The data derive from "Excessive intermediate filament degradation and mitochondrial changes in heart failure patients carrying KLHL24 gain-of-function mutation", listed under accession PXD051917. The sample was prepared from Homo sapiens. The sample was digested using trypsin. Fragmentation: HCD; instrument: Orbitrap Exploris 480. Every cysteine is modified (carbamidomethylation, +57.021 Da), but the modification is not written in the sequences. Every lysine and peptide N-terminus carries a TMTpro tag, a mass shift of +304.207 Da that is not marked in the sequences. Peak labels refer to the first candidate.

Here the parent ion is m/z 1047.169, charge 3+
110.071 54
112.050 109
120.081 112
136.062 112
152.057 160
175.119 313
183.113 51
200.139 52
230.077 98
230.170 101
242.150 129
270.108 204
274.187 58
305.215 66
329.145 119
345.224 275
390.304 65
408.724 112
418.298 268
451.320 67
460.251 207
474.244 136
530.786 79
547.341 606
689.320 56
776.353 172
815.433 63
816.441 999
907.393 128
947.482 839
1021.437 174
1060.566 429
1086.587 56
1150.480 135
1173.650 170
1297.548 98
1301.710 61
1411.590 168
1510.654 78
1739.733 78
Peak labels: 175.119 -> y1, 274.187 -> y2, 345.224 -> y3, 460.251 -> y4, 689.320 -> y6, 776.353 -> y7, 907.393 -> y8, 1021.437 -> y9, 1150.480 -> y10, 1297.548 -> y11, 1411.590 -> y12, 1510.654 -> y13, 1739.733 -> y15, 418.298 -> b1, 547.341 -> b2, 816.441 -> b5, 947.482 -> b6, 1060.566 -> b7, 1173.650 -> b8, 1301.710 -> b9, 390.304 -> a1, 230.077 -> int(ND), 242.150 -> int(LQ), 270.108 -> int(PGD), 329.145 -> int(VND), 120.081 -> immonium F, 305.215 -> tag ion
Interpretation: IEPGDMLLQVNDVNFENMSNDDAVR 0.99
Mods: only the fixed ones
Cleavages seen: 20 of 24
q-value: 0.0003
Order not shown by the fragments: P3-D5, N11-D12, N20-D21